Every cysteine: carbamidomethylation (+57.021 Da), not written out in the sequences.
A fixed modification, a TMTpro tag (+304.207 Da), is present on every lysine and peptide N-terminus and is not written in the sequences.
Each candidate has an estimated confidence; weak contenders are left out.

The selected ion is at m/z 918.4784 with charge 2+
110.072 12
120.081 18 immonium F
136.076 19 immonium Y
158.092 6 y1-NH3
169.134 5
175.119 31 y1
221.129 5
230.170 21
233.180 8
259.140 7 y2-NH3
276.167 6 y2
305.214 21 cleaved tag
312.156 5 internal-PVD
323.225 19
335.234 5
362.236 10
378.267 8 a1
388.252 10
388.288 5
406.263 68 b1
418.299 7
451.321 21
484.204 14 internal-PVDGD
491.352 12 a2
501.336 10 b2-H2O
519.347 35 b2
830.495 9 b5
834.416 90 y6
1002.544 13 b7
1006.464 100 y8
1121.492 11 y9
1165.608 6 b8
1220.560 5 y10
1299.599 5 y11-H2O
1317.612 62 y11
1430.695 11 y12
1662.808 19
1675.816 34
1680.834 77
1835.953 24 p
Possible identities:
* TIPVDGDYFTFTR [very strong, 99%]
Elemental formula: C79[13C]7H127N17[15N]2O25
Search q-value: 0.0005
Measured neutral mass: 1834.942 Da
Specificity: one end was not made by the enzyme

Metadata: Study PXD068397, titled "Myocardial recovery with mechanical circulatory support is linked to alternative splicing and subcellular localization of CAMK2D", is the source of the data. Derived from Homo sapiens. The digestion used trypsin. Data were collected on Q Exactive HF-X. Multiply charged fragments may be listed at their singly charged m/z, since the data were charge-deconvoluted.